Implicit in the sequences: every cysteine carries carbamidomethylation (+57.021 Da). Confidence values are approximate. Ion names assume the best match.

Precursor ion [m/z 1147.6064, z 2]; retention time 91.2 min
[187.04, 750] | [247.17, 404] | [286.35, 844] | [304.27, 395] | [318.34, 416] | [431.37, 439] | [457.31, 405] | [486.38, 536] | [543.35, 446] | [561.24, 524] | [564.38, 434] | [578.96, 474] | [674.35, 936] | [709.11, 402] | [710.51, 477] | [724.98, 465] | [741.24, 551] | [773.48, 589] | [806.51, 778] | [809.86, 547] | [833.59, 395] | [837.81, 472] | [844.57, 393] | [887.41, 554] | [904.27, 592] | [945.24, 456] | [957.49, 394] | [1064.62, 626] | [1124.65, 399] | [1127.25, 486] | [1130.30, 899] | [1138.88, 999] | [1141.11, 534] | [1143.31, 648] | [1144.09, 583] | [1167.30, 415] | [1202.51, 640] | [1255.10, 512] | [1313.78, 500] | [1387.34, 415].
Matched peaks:
- y4, 431.37
- y6, 674.35
- y7, 773.48
- y8, 844.57
- y9, 957.49
- y13, 1313.78
- b2, 187.04
- b3, 286.35
- b6, 561.24
- b5-H2O, 486.38
- b6-H2O, 543.35
- prec-H2O++, 1138.88
Match: SVVFAGTFTAGGLEIAVQDGQVK
Chance of being right: 90%
PTMs: none | Share of listed intensity explained: 34% | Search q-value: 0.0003 | Stretches of unproven order: S1-V2, F4-G6, T7-A10, G11-E14, Q18-D19, G20-K23

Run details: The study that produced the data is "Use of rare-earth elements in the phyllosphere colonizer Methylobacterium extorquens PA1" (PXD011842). Source organism: Methylorubrum extorquens PA1. The study examines how rare-earth elements such as La3+ regulate methanol dehydrogenases and other proteins in the phyllosphere bacterium Methylobacterium extorquens PA1. Proteomes of bacteria recovered from Arabidopsis thaliana leaves (in planta) were compared with those of bacteria grown on plates, and La3+-regulated proteins were identified in defined media. Recorded for this sample: strain: PA1; material: bacterial cells. The proteins underwent trypsin digestion. Data were collected with HCD fragmentation on Orbitrap Fusion. Expect fragment mass errors of up to 0.5 m/z.